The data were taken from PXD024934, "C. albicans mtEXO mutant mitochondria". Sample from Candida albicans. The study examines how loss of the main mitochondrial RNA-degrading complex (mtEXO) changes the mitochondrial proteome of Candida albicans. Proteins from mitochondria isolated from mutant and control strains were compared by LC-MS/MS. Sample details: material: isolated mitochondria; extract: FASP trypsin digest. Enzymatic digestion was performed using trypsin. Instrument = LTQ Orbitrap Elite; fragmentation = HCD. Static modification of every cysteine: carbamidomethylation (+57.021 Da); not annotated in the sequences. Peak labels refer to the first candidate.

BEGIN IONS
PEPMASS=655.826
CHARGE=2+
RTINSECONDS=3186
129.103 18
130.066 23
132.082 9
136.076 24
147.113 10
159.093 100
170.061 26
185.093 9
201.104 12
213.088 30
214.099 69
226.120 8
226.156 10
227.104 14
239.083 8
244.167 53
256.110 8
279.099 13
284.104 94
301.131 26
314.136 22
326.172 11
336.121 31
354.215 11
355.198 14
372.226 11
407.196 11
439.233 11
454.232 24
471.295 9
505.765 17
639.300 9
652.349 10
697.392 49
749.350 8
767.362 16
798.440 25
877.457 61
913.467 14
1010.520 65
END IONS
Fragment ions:
mz,ion
147.113,y1 +K
244.167,y2 +P
372.226,y3 +Q
471.295,y4 +V
697.392,y6 +PE
798.440,y7 +T
913.467,y8 +D
1010.520,y9 +P
505.765,y9++
301.131,b2 +WN
129.103,y1-H2O
226.156,y2-H2O
354.215,y3-H2O
355.198,y3-NH3
284.104,b2-NH3
185.093,internal PD-CO
213.088,internal PD
226.120,internal QP
227.104,internal PE
314.136,internal PDT
326.172,internal PEV
454.232,internal PEVQ
639.300,internal PDTPEV
159.093,Imm-W
Ranked matches:
#1 WNPDTPEVQPK	99%
Elemental formula: C59H87N15O19
Calculated mass: 1309.6303 Da
Explained intensity: 66%
Backbone bonds with an ion: 8 of 10
From protein: Succinate dehydrogenase [ubiquinone] iron-sulfur subunit, mitochondrial (SDH2, Q59QN7)
Position in protein: 38-48
Taxon: Candida albicans
Stretches of unproven order: W1-N2, P6-E7